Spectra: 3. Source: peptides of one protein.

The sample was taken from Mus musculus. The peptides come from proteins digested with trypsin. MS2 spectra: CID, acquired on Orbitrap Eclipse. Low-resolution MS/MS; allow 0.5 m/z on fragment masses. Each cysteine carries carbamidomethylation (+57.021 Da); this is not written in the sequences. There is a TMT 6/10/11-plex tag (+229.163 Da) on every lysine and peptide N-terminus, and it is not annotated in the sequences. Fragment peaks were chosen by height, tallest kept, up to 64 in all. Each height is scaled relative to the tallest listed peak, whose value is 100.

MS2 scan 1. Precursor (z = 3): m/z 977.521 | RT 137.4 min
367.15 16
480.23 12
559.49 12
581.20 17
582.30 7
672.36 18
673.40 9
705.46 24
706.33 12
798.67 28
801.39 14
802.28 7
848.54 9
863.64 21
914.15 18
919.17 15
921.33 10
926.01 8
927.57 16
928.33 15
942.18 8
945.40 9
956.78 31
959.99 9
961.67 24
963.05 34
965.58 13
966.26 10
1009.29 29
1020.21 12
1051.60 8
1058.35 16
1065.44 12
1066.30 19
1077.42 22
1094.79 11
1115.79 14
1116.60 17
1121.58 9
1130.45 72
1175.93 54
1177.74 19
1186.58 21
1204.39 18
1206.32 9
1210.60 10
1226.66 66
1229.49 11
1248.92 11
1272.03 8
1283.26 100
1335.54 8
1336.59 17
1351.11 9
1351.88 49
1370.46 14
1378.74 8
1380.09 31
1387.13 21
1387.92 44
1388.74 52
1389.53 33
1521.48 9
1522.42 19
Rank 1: HLTPLGREFEGEEEYLEILGITR
Assignment confidence: 99%
Runners-up: none found
Peak labels:
367.15 16 b1
480.23 12 b2
559.49 12 ?
581.20 17 b3
582.30 7 b3 13C
672.36 18 y6
673.40 9 y6 13C
705.46 24 b10 2+
706.33 12 ?
798.67 28 b12 2+
801.39 14 y7
802.28 7 y7 13C
848.54 9 b6
863.64 21 ?
914.15 18 ?
919.17 15 ?
921.33 10 ?
926.01 8 ?
927.57 16 b14 2+
928.33 15 ?
942.18 8 ?
945.40 9 ?
956.78 31 ?
959.99 9 ?
961.67 24 ?
963.05 34 ?
965.58 13 ?
966.26 10 ?
1009.29 29 b15 2+
1020.21 12 ?
1051.60 8 ?
1058.35 16 ?
1065.44 12 b16 2+
1066.30 19 ?
1077.42 22 y9
1094.79 11 ?
1115.79 14 ?
1116.60 17 ?
1121.58 9 ?
1130.45 72 b17 2+
1175.93 54 y20 2+
1177.74 19 ?
1186.58 21 b18 2+
1204.39 18 ?
1206.32 9 y10
1210.60 10 ?
1226.66 66 ?
1229.49 11 ?
1248.92 11 ?
1272.03 8 b20 2+
1283.26 100 ?
1335.54 8 y11
1336.59 17 ?
1351.11 9 ?
1351.88 49 ?
1370.46 14 ?
1378.74 8 b22 2+
1380.09 31 ?
1387.13 21 ?
1387.92 44 ?
1388.74 52 ?
1389.53 33 ?
1521.48 9 y13
1522.42 19 ?

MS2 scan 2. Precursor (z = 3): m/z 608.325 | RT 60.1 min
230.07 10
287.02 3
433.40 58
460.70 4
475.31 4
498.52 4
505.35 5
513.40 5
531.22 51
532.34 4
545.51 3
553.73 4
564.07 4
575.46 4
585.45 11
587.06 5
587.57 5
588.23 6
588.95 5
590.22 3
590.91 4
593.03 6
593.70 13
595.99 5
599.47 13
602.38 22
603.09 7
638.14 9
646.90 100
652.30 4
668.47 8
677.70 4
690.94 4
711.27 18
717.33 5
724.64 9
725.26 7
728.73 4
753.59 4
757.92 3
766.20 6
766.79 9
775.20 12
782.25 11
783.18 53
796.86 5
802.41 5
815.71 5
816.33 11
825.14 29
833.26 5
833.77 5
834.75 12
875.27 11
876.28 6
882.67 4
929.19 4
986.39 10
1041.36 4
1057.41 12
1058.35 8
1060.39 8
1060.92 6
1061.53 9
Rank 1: SVDFNRGTDNITVR
Assignment confidence: 99%
Runners-up: none found
Peak labels:
230.07 10 ?
287.02 3 ?
433.40 58 ?
460.70 4 ?
475.31 4 ?
498.52 4 ?
505.35 5 ?
513.40 5 ?
531.22 51 b3
532.34 4 b3 13C
545.51 3 ?
553.73 4 b8 2+
564.07 4 ?
575.46 4 ?
585.45 11 ?
587.06 5 ?
587.57 5 ?
588.23 6 ?
588.95 5 ?
590.22 3 ?
590.91 4 ?
593.03 6 ?
593.70 13 ?
595.99 5 ?
599.47 13 ?
602.38 22 ?
603.09 7 ?
638.14 9 ?
646.90 100 y11 2+
652.30 4 ?
668.47 8 b10 2+
677.70 4 ?
690.94 4 ?
711.27 18 ?
717.33 5 y6
724.64 9 b11 2+
725.26 7 ?
728.73 4 ?
753.59 4 ?
757.92 3 ?
766.20 6 ?
766.79 9 b12-NH3 2+ or b12-H2O 2+
775.20 12 b12 2+ or b5-NH3
782.25 11 ?
783.18 53 ?
796.86 5 ?
802.41 5 ?
815.71 5 ?
816.33 11 b13-NH3 2+ or b13-H2O 2+
825.14 29 b13 2+
833.26 5 ?
833.77 5 ?
834.75 12 ?
875.27 11 y8
876.28 6 y8 13C
882.67 4 ?
929.19 4 ?
986.39 10 ?
1041.36 4 ?
1057.41 12 ?
1058.35 8 ?
1060.39 8 ?
1060.92 6 ?
1061.53 9 ?

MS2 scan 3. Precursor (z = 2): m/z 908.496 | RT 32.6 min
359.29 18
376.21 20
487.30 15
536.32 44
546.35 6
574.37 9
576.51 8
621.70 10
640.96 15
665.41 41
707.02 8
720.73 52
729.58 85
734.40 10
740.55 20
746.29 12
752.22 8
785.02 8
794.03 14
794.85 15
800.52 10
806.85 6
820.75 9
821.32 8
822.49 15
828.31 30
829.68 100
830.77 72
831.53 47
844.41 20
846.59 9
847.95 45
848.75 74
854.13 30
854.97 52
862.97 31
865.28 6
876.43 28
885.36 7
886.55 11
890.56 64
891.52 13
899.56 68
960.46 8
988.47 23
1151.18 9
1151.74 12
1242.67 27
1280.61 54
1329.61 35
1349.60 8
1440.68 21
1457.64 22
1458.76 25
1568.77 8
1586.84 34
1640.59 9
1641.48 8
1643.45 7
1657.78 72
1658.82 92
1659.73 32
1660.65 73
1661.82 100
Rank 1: EQSGKYECK
Assignment confidence: 99%
Runners-up: none found
Peak labels:
359.29 18 b1 or y1-NH3
376.21 20 y1
487.30 15 b2
536.32 44 y2
546.35 6 a3
574.37 9 b3
576.51 8 b6 2+
621.70 10 y6 2+
640.96 15 b7 2+
665.41 41 y3 or y7 2+
707.02 8 ?
720.73 52 ?
729.58 85 y8 2+
734.40 10 ?
740.55 20 ?
746.29 12 ?
752.22 8 ?
785.02 8 ?
794.03 14 ?
794.85 15 ?
800.52 10 ?
806.85 6 ?
820.75 9 ?
821.32 8 ?
822.49 15 ?
828.31 30 y4
829.68 100 ?
830.77 72 ?
831.53 47 ?
844.41 20 ?
846.59 9 ?
847.95 45 ?
848.75 74 ?
854.13 30 ?
854.97 52 ?
862.97 31 ?
865.28 6 ?
876.43 28 ?
885.36 7 ?
886.55 11 ?
890.56 64 ?
891.52 13 ?
899.56 68 parent-H2O 2+
960.46 8 a5
988.47 23 b5
1151.18 9 ?
1151.74 12 b6
1242.67 27 y6
1280.61 54 b7
1329.61 35 y7
1349.60 8 ?
1440.68 21 b8
1457.64 22 y8
1458.76 25 y8 13C
1568.77 8 ?
1586.84 34 ?
1640.59 9 ?
1641.48 8 ?
1643.45 7 ?
1657.78 72 ?
1658.82 92 ?
1659.73 32 ?
1660.65 73 ?
1661.82 100 ?

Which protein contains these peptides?
Limbic system-associated membrane protein (Lsamp, Q8BLK3).

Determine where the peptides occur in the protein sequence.
SVDFNRGTDNITVR (31-44), HLTPLGREFEGEEEYLEILGITR (167-189), EQSGKYECK (190-198).

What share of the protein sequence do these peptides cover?
Covered residues: 46/341 (13%).